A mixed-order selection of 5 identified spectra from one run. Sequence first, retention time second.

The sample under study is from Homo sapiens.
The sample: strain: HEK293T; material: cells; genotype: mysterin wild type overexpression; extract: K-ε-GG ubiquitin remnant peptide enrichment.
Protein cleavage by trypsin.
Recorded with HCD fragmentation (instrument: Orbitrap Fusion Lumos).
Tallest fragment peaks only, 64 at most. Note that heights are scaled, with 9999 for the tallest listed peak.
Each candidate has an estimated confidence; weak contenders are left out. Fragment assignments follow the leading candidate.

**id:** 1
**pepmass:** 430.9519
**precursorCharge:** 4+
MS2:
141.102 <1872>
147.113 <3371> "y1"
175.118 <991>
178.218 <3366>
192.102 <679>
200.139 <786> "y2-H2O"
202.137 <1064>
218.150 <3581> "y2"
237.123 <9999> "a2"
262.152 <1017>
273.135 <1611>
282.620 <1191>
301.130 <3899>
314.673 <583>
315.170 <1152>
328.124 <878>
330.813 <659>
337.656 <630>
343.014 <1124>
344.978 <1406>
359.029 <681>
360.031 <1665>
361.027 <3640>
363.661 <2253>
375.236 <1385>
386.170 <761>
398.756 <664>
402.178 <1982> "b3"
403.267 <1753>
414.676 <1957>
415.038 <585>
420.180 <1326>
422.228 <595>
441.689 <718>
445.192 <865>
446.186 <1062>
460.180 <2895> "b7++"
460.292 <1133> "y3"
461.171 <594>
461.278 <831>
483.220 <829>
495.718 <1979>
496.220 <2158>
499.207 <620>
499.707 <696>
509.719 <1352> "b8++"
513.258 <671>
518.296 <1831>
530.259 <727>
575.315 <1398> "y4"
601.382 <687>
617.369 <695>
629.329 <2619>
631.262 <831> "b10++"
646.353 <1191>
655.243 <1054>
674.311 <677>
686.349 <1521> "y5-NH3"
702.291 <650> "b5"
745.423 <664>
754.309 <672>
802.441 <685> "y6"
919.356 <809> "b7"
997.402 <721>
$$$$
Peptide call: TYHYHC[+57.0215]GVQDK[+114.0429]AK
Conf.: confident, 99%
Alternative assignments: -
Retention time: 32.3 min

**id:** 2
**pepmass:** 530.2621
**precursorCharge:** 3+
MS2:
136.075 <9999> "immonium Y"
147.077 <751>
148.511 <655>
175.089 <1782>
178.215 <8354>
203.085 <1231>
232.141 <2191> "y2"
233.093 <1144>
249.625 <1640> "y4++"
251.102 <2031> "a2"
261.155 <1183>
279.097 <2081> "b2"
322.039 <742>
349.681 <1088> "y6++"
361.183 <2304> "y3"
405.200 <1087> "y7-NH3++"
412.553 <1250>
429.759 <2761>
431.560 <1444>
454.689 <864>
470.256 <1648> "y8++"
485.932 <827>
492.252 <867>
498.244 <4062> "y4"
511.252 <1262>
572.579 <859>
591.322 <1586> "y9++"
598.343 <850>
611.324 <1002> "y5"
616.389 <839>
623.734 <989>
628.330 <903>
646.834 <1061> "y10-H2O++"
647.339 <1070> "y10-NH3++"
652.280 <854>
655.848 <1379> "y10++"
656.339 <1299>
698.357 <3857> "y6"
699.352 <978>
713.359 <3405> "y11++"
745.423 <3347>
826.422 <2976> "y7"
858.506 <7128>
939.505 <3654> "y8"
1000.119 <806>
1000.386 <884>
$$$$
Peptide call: YDEK[+114.0429]LQSLHEGR
Conf.: confident, 99%
Alternative assignments: -
Retention time: 43.0 min

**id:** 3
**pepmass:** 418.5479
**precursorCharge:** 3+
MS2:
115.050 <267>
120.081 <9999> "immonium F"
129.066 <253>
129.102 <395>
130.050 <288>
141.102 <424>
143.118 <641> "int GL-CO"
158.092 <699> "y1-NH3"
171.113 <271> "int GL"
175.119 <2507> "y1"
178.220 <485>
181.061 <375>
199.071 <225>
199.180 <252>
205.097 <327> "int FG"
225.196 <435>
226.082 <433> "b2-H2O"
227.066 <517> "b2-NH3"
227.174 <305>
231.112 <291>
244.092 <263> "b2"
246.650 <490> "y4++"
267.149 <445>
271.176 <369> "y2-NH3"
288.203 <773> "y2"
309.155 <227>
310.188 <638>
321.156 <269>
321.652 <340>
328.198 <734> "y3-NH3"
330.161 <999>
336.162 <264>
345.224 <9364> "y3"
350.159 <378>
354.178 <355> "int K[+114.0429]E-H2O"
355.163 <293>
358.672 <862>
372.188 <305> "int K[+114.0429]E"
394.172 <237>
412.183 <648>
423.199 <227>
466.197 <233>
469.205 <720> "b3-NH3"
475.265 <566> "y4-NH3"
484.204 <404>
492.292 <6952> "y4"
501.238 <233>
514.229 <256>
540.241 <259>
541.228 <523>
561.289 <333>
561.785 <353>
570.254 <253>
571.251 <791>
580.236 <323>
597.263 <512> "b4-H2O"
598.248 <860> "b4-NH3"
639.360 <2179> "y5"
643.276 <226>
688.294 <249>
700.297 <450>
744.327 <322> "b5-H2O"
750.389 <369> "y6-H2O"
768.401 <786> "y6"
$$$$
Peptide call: QDK[+114.0429]EFFGLR
Conf.: confident, 99%
Alternative assignments: -
Retention time: 56.6 min

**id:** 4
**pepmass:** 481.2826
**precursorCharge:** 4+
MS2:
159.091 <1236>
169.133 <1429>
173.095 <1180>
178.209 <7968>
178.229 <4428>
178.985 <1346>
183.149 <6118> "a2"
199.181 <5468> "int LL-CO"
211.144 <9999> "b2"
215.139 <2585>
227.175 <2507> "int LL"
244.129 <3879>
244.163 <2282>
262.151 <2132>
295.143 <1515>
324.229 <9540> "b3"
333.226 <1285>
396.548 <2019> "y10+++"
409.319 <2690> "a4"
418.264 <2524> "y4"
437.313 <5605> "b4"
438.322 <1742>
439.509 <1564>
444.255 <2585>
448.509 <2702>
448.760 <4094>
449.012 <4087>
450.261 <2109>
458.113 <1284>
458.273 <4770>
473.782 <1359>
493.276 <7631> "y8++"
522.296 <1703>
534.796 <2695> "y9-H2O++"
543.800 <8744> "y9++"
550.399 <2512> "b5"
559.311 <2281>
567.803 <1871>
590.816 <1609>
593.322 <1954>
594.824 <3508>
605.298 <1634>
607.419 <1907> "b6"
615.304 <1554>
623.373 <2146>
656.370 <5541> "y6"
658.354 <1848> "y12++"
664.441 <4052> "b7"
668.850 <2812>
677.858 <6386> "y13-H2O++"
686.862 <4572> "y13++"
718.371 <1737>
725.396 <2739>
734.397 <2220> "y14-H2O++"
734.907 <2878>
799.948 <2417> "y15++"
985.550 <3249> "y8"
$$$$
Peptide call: IPLLIGGATTSK[+114.0429]THTAVK
Conf.: confident, 98%
Alternative assignments: -
Retention time: 55.2 min

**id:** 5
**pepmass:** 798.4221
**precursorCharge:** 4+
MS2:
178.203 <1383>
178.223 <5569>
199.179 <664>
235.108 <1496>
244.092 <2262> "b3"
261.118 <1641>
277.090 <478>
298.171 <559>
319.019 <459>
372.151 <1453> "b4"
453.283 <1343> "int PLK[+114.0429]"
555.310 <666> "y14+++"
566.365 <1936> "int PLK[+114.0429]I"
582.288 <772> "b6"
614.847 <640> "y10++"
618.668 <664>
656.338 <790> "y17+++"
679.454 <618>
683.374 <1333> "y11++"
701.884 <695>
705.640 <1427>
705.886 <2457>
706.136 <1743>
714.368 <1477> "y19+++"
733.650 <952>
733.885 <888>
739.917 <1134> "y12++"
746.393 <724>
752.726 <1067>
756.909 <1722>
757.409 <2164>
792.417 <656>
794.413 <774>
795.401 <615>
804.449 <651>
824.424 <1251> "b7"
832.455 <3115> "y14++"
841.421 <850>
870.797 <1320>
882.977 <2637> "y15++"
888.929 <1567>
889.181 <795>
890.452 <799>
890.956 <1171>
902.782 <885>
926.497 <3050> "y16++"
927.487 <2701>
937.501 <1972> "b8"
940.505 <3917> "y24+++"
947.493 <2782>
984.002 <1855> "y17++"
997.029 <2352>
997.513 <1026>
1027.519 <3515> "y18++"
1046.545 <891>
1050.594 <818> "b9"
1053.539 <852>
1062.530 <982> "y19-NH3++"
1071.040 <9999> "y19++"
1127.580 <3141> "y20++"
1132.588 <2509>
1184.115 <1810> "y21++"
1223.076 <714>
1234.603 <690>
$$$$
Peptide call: AGDQPLK[+114.0429]IISSDSTGQLHLLMVNETRPR
Conf.: confident, 99%
Alternative assignments: -
Retention time: 78.6 min